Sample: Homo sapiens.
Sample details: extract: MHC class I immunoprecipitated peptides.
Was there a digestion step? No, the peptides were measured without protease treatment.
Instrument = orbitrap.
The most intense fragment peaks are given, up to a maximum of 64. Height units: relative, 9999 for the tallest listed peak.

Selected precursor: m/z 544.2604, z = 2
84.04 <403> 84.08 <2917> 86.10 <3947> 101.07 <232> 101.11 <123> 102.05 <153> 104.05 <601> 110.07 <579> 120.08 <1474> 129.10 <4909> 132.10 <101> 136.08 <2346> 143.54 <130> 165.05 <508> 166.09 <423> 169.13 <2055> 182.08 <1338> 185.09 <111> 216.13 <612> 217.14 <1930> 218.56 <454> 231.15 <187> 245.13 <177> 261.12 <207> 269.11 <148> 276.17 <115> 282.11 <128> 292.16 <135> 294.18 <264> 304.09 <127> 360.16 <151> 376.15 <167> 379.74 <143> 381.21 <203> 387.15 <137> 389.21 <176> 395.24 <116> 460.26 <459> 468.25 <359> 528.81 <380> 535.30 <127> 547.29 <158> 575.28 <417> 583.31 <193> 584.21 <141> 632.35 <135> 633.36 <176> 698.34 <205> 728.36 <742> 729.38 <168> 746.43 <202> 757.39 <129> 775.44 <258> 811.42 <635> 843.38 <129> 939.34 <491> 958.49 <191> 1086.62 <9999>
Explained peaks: imm(K-NH3) at 84.08; imm(L/I) at 86.10; imm(K) at 101.11; imm(M) at 104.05; imm(Y) at 136.08; y1 at 182.08; a2 at 217.14; b2 at 245.13; y2 at 269.11; b3 at 360.16; internal DPY at 376.15; internal PYK at 389.21; internal PYKA at 460.26; y4 at 468.25; internal PYKAS at 547.29; y6 at 728.36; y7 at 843.38
Rank 1: IMDPYKASY
Conf.: fairly high
Could also be: none in contention
Molecular formula: C50H74N10O15S
Matched intensity: 36%
Bond coverage: 5 of 8
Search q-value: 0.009
Source protein: Stomatin-like protein 2, mitochondrial (STOML2, Q9UJZ1)
Position in protein: 109-117
Measured neutral mass: 1086.506 Da
Order taken from the database: I1-M2, P4-Y5, K6-A7